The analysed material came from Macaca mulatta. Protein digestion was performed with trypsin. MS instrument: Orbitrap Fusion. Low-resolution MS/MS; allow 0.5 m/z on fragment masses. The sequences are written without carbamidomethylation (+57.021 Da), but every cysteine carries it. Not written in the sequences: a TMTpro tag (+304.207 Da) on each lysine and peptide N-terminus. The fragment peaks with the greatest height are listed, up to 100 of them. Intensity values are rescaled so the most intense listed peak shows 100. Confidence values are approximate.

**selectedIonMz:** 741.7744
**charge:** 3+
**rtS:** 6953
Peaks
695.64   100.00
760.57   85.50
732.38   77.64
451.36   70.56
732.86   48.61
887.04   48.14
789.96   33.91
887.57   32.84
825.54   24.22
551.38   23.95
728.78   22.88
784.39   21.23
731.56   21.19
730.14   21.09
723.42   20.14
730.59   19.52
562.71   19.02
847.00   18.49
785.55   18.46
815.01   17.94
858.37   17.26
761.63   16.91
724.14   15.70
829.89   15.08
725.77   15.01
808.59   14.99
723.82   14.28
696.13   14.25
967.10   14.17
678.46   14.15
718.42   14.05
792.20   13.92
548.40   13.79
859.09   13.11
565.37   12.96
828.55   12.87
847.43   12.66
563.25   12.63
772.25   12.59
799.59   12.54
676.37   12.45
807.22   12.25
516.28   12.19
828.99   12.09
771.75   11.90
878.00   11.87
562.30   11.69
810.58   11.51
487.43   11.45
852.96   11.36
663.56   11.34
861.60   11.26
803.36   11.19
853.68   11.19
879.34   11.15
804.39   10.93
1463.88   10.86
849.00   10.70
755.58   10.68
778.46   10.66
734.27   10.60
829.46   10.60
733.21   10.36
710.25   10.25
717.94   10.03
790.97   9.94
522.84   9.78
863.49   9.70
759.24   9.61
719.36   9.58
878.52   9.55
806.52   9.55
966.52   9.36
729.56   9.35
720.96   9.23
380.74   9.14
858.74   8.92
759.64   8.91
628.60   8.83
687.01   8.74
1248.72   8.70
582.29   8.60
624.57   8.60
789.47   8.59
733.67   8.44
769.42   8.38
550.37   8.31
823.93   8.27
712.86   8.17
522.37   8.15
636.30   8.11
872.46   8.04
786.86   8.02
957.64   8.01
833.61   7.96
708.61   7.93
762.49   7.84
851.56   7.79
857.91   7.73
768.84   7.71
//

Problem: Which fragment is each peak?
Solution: [(451.36, "y1 +K"), (550.37, "y2 +V"), (663.56, "y3 +L"), (760.57, "y4 +P"), (861.60, "y5 +T"), (522.84, "b7(2+)"), (551.38, "b8(2+) +G"), (1248.72, "b9 +F"), (1463.88, "b11 +NT"), (732.38, "b11(2+)"), (887.04, "b14(2+) +PLV"), (957.64, "y6-H2O"), (487.43, "a2 or b6(2+)"), (761.63, "y4 M+1")]

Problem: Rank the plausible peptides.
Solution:
1. IPLDMVAGFNTPLVK (0.99)

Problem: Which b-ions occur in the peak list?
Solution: b7, b8, b9, b11 and b14.

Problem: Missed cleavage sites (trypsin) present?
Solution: There are none.